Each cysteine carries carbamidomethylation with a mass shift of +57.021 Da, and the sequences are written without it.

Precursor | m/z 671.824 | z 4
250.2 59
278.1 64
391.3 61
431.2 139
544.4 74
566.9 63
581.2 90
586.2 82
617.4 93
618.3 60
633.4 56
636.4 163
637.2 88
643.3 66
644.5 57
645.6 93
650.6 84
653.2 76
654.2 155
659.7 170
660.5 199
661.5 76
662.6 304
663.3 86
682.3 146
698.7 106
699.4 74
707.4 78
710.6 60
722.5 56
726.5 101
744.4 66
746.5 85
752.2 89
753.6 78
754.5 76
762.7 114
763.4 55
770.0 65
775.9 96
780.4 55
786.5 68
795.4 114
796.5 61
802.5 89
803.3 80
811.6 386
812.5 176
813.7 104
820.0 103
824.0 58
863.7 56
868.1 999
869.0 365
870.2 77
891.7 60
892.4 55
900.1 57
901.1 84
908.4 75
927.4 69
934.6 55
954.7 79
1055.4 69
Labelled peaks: [(431.2, "y4"), (544.4, "y5 +L"), (744.4, "y7 +AE"), (566.9, "y10++ +PYQ"), (617.4, "y11++ +T"), (698.7, "y12++ +Y"), (726.5, "b12++ or y7-H2O")]
Call: NIFENPGWTTQYTPYQAELAQGR
Probability: 0.90
Formula: C121H174N32O38
Bond coverage: 6 of 22
Residues the ladder does not order: N1-Q11, P14-Q16, A17-E18, A20-R23

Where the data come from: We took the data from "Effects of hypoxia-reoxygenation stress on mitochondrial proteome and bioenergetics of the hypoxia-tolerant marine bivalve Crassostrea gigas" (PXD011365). Sample organism: Magallana gigas. The sample: material: gill mitochondria; extract: phosphoprotein-enriched mitochondrial proteins. Peptides were generated by digestion with trypsin. MS2 resolution: low (0.5 m/z tolerance).